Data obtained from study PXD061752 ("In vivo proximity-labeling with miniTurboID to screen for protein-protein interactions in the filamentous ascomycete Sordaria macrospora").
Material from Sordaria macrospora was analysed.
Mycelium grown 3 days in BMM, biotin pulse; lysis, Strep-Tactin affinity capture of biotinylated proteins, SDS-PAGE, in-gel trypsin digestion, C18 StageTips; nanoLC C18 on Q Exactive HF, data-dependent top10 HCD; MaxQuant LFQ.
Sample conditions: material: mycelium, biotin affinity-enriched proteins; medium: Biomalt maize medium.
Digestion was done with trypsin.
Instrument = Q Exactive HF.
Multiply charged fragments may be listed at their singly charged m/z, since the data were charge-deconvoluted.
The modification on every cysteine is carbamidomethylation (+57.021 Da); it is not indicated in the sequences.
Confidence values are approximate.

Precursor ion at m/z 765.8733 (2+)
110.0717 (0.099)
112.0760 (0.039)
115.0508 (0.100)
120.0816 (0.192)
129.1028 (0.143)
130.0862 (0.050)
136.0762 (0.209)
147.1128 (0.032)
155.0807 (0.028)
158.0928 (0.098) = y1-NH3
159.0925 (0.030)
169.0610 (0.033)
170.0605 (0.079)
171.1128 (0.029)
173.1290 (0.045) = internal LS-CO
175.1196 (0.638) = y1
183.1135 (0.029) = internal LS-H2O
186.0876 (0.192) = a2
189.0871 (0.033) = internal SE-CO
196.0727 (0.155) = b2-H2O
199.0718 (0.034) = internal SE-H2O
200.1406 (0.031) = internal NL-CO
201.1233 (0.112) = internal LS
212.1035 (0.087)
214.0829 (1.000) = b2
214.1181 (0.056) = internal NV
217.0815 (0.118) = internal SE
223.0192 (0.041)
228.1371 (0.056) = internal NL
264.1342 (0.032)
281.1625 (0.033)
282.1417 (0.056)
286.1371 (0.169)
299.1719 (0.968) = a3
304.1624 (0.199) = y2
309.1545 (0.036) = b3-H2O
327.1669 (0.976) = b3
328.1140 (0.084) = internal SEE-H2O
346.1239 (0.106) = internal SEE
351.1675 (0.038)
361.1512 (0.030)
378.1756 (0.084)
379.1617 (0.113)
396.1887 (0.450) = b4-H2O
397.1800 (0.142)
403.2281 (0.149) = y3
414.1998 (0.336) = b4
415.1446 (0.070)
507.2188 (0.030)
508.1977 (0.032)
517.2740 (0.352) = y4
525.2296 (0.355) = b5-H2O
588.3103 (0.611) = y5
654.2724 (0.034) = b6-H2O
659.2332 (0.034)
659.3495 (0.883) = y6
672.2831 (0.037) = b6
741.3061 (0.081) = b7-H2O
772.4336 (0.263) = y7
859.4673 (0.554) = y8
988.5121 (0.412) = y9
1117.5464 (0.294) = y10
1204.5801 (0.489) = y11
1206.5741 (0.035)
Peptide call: [Formyl]-ANLSEESLAANVER
Confidence: 85%
Could also be: nothing close
Molecular formula: C62H103N19O26
Theoretical neutral mass: 1529.7322 Da
Protein: 60S ribosomal protein L13 (SMACR_12601, A0A8S8ZXY5)
Residues: 102-115
Measured neutral mass: 1529.732 Da
Order taken from the database: A1-N2